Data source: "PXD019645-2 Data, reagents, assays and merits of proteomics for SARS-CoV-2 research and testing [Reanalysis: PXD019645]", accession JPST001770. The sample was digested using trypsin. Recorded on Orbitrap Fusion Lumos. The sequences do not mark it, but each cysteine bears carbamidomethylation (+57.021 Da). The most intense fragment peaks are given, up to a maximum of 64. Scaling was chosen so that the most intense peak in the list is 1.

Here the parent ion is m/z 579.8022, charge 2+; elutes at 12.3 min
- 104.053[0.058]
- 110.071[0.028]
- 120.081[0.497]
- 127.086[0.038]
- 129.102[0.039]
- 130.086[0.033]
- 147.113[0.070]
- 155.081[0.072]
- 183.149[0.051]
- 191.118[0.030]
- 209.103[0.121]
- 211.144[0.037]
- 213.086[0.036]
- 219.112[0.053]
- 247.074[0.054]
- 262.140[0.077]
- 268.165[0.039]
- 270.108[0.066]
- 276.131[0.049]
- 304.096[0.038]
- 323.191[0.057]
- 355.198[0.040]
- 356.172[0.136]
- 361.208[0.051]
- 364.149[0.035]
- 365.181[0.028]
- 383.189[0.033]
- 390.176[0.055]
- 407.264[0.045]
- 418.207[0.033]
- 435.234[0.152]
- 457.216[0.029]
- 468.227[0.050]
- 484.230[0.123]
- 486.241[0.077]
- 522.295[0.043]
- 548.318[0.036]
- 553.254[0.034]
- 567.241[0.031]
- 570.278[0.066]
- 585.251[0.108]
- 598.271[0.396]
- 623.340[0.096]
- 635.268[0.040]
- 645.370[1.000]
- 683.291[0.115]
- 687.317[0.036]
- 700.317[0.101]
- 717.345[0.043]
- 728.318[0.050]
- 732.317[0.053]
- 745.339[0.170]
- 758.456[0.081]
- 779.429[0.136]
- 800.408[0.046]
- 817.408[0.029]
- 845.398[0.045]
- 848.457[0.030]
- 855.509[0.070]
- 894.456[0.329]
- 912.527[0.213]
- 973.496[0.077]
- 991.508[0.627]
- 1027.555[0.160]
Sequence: MDGPLPLPYR
Match confidence: very high
Modified residues: none
Molecular formula: C53H83N13O14S
Theoretical neutral mass: 1157.5903 Da
Explained intensity: 31%
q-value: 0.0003
Precursor neutral mass: 1157.590 Da
Peak labels: {"Imm-M": 104.053, "b2": 247.074, "internal GPL": 268.165, "internal DGP": 270.108, "b3": 304.096, "y5++": 323.191, "internal DGPL": 383.189, "y3-NH3": 418.207, "y3": 435.234, "y4": 548.318, "y5": 645.370, "y6": 758.456, "y7": 855.509, "y8": 912.527, "y9": 1027.555}